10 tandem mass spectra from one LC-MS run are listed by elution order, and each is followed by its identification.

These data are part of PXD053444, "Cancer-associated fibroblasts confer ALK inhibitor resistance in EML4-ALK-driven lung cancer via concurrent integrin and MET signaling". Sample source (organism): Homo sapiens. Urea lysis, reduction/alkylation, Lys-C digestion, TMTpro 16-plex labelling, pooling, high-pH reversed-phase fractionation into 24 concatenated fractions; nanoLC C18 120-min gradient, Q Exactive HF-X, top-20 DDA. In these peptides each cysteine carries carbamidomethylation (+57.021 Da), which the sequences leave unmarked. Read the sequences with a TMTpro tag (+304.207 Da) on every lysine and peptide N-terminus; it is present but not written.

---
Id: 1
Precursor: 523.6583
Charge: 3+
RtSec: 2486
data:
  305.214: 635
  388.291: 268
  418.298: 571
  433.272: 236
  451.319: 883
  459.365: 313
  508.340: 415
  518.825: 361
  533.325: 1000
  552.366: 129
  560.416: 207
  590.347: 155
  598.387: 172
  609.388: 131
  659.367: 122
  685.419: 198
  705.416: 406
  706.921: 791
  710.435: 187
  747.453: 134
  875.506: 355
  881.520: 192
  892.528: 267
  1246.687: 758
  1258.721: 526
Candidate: LDGLRTGTK
Probability correct: 98%
Other contenders: none found
Modified residues: only the fixed ones; Bonds covered: 7 of 8; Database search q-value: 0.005; Taxon: Homo sapiens
Peak annotations:
* 305.214 = tag ion
* 418.298 = b(1)
* 451.319 = y(1)
* 518.825 = y(7)^2
* 533.325 = b(2)
* 552.366 = y(2)
* 590.347 = b(3)
* 609.388 = y(3)
* 685.419 = b(4)-H2O
* 710.435 = y(4)

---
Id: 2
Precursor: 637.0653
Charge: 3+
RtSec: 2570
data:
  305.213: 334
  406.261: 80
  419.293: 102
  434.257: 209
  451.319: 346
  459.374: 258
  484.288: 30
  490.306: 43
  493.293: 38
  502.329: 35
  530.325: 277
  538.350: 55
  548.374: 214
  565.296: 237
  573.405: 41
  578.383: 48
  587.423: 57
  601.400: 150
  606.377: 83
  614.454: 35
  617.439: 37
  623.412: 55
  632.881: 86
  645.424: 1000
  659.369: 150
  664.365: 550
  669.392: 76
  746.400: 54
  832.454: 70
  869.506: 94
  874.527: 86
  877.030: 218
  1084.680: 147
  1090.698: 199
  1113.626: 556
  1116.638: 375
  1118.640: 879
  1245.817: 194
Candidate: EMVPAKPPK
Probability correct: 99%
Other contenders: none found
Modified residues: only the fixed ones; Bonds covered: 7 of 8; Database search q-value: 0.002; Taxon: Homo sapiens
Peak annotations:
* 305.213 = tag ion
* 406.261 = a(1)
* 434.257 = b(1)
* 451.319 = y(1)
* 548.374 = y(2)
* 565.296 = b(2)
* 601.400 = internal-PAK
* 623.412 = y(6)^2
* 632.881 = b(6)^2
* 645.424 = y(3)
* 664.365 = b(3)
* 832.454 = b(5)
* 1245.817 = y(6)

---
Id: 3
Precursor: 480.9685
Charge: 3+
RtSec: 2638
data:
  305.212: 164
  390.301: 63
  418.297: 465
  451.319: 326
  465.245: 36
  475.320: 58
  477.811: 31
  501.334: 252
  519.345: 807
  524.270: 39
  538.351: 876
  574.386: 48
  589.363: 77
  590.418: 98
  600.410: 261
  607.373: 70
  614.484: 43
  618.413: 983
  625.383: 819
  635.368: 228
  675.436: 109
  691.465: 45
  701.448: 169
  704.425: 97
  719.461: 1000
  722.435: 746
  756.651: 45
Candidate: ITVTPSSK
Probability correct: 99%
Other contenders: none found
Modified residues: only the fixed ones; Bonds covered: 7 of 7; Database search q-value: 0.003
Peak annotations:
* 305.212 = tag ion
* 390.301 = a(1)
* 418.297 = b(1)
* 451.319 = y(1)
* 501.334 = b(2)-H2O
* 519.345 = b(2)
* 538.351 = y(2)
* 590.418 = a(3)
* 607.373 = y(3)-H2O
* 618.413 = b(3)
* 625.383 = y(3)
* 691.465 = a(4)
* 701.448 = b(4)-H2O
* 704.425 = y(4)-H2O
* 719.461 = b(4)
* 722.435 = y(4)

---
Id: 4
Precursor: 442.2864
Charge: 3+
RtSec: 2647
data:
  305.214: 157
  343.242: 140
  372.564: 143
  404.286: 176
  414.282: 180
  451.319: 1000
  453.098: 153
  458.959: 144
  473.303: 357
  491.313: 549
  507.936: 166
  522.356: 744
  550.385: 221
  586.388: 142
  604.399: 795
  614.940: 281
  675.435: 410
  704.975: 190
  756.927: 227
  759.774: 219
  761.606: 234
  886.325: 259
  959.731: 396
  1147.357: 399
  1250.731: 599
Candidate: VSLAQAK
Probability correct: 99%
Other contenders: none found
Modified residues: only the fixed ones; Bonds covered: 6 of 6; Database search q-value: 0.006
Peak annotations:
* 305.214 = tag ion
* 404.286 = b(1)
* 451.319 = y(1)
* 473.303 = b(2)-H2O
* 491.313 = b(2)
* 522.356 = y(2)
* 586.388 = b(3)-H2O
* 604.399 = b(3)
* 675.435 = b(4)

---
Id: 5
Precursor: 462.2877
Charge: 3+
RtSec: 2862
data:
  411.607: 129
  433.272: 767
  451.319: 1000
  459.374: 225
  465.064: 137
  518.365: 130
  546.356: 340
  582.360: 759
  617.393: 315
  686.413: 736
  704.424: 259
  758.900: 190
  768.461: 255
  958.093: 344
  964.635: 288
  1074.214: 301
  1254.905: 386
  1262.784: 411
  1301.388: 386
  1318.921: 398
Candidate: QIASVMK
Probability correct: 99%
Other contenders: none found
Modified residues: only the fixed ones; Bonds covered: 6 of 6; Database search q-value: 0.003; Taxon: Homo sapiens
Peak annotations:
* 433.272 = b(1)
* 451.319 = y(1)
* 518.365 = a(2)
* 546.356 = b(2)
* 582.360 = y(2)
* 617.393 = b(3)
* 686.413 = b(4)-H2O
* 704.424 = b(4)
* 768.461 = y(4)

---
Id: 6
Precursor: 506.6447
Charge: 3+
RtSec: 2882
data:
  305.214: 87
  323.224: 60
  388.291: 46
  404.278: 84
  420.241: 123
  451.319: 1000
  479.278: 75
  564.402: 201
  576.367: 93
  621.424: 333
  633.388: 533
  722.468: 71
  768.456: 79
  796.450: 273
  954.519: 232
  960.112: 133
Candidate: VTAGYTGIK
Probability correct: 99%
Other contenders: none found
Modified residues: only the fixed ones; Bonds covered: 7 of 8; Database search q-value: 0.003; Taxon: Homo sapiens
Peak annotations:
* 305.214 = tag ion
* 404.278 = b(1)
* 451.319 = y(1)
* 564.402 = y(2)
* 576.367 = b(3)
* 621.424 = y(3)
* 633.388 = b(4)
* 722.468 = y(4)
* 768.456 = a(5)
* 796.450 = b(5)
* 954.519 = b(7)

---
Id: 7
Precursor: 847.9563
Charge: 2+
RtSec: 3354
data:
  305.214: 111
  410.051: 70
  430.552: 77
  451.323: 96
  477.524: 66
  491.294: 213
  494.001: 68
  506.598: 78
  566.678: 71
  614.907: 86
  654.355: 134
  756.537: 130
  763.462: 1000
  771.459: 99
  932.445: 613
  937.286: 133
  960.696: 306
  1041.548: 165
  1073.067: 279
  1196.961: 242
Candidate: WYYDPNTK
Probability correct: 95%
Other contenders: none found
Modified residues: only the fixed ones; Bonds covered: 4 of 7; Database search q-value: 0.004; Taxon: Homo sapiens
Peak annotations:
* 305.214 = tag ion
* 451.323 = y(1)
* 491.294 = b(1)
* 654.355 = b(2)
* 763.462 = y(4)
* 932.445 = b(4)
* 1041.548 = y(6)

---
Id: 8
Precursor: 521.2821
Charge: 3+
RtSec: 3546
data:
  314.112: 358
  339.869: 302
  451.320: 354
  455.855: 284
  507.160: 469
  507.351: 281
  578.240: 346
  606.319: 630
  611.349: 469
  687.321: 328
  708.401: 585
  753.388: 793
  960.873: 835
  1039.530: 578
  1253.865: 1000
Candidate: WDFTPCK
Probability correct: 99%
Other contenders: none found
Modified residues: only the fixed ones; Bonds covered: 5 of 6; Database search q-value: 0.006; Taxon: Homo sapiens
Peak annotations:
* 451.320 = y(1)
* 606.319 = b(2)
* 611.349 = y(2)
* 708.401 = y(3)
* 753.388 = b(3)

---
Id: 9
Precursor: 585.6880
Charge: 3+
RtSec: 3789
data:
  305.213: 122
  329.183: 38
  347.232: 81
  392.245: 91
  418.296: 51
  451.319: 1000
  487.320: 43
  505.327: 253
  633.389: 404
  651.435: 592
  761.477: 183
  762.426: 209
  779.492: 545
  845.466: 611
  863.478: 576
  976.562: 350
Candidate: SLQETIQSLK
Probability correct: 99%
Other contenders: none found
Modified residues: only the fixed ones; Bonds covered: 8 of 9; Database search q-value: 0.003; Taxon: Homo sapiens
Peak annotations:
* 305.213 = tag ion
* 329.183 = internal-IQS
* 392.245 = b(1)
* 451.319 = y(1)
* 487.320 = b(2)-H2O
* 505.327 = b(2)
* 633.389 = b(3)
* 651.435 = y(3)
* 761.477 = y(4)-H2O
* 762.426 = b(4)
* 779.492 = y(4)
* 845.466 = b(5)-H2O
* 863.478 = b(5)
* 976.562 = b(6)

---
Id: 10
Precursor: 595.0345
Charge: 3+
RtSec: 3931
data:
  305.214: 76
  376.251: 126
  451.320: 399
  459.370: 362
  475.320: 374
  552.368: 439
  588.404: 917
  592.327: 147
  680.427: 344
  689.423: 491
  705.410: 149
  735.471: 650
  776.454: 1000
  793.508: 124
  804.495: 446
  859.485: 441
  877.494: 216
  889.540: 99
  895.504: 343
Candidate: ASELATLIQTK
Probability correct: 99%
Other contenders: none found
Modified residues: only the fixed ones; Bonds covered: 9 of 10; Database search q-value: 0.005; Taxon: Homo sapiens
Peak annotations:
* 305.214 = tag ion
* 376.251 = b(1)
* 451.320 = y(1)
* 552.368 = y(2)
* 592.327 = b(3)
* 680.427 = y(3)
* 705.410 = b(4)
* 776.454 = b(5)
* 793.508 = y(4)
* 859.485 = b(6)-H2O
* 877.494 = b(6)